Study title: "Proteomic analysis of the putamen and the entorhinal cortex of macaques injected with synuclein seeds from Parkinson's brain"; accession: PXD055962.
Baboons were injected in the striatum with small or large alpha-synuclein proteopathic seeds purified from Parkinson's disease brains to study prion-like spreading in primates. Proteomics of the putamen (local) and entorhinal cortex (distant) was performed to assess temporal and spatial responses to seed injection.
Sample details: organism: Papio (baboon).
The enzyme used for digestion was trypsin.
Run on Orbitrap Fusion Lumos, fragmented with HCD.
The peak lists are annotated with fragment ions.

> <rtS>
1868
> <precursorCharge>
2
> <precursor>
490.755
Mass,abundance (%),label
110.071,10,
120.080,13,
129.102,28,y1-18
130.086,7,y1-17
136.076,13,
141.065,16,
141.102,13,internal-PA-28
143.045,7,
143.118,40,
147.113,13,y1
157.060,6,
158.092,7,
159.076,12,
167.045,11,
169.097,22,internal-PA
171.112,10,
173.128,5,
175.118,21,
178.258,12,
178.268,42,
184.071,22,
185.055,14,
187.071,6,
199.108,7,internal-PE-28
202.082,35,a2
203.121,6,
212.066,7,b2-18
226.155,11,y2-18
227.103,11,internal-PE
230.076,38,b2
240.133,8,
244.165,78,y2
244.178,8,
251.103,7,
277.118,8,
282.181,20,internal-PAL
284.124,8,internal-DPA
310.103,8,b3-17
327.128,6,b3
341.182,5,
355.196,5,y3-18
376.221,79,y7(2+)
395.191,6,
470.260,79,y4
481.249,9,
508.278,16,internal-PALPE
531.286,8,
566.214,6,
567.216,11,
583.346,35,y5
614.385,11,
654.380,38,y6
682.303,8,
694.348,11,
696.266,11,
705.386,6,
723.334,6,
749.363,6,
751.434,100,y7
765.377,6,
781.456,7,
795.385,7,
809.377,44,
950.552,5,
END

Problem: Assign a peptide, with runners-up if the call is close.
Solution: NDPALPEPK
Certainty: high, 99%